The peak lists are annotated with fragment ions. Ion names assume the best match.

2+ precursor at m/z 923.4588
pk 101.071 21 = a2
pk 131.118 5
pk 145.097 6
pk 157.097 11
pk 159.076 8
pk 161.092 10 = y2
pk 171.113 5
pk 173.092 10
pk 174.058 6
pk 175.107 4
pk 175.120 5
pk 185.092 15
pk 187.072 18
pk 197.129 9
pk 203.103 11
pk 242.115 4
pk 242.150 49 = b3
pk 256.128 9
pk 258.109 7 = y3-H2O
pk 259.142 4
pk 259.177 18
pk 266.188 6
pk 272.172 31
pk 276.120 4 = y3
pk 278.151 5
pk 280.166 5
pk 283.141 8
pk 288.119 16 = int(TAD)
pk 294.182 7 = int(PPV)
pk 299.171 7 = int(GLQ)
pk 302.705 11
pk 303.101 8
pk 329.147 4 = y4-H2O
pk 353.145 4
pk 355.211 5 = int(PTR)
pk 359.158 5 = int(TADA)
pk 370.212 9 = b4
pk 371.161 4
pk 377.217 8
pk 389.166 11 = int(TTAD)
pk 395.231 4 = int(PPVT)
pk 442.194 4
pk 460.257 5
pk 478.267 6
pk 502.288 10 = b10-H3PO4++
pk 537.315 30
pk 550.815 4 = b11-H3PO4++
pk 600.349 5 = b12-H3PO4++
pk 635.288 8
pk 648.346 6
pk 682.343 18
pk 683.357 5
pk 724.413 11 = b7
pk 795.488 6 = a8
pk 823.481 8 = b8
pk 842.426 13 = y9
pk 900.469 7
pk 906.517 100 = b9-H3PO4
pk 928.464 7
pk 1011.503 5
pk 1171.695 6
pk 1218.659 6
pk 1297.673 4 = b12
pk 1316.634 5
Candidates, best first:
  AGLQPTRVT(+79.97)PPVTTADAA [confident]
Calculated mass: 1844.9033 Da
Precursor error: -0.2 ppm
Cleavages seen: 8 of 17
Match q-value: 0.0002
Protein: Acyl-CoA desaturase (NCU05259, Q7S8C6)
Residues: 460-477

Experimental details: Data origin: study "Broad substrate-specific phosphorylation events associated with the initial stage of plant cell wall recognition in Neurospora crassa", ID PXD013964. This sample is of Neurospora crassa origin. Digested with trypsin. Spectrometer: Q Exactive.